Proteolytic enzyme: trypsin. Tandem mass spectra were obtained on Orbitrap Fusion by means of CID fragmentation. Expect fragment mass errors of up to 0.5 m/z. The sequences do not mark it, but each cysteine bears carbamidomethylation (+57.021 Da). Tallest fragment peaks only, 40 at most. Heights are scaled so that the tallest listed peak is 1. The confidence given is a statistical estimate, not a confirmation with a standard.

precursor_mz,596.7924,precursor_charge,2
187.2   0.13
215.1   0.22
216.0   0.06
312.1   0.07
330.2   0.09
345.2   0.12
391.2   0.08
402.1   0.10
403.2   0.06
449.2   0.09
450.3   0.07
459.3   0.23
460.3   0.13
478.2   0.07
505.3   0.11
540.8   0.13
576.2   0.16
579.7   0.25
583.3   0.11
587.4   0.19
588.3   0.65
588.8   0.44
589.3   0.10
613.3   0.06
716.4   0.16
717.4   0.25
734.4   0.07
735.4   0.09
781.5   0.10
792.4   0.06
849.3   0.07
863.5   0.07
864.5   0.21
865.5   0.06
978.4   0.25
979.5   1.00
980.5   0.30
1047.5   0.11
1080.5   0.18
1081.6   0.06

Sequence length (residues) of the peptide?
11 residues.

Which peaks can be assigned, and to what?
a2 187.2
b2 215.1
b3-H2O 312.1
b3 330.2
y3 345.2
y4 402.1
a4 449.2
y5 or b4-H2O 459.3
y6 587.4
y7 716.4
b6-NH3 717.4
b6 734.4
y8 863.5
y9 978.4

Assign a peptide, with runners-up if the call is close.
ITDFEQGGPTK
Est. probability: 99%

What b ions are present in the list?
b2, b3 and b6.

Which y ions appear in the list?
y3, y4, y6, y7, y8 and y9.

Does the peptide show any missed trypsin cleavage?
Missed cleavages: none.

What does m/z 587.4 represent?
The ion y6 gives the peak at m/z 587.4; it corresponds to the last 6 residues (QGGPTK), charge 1+.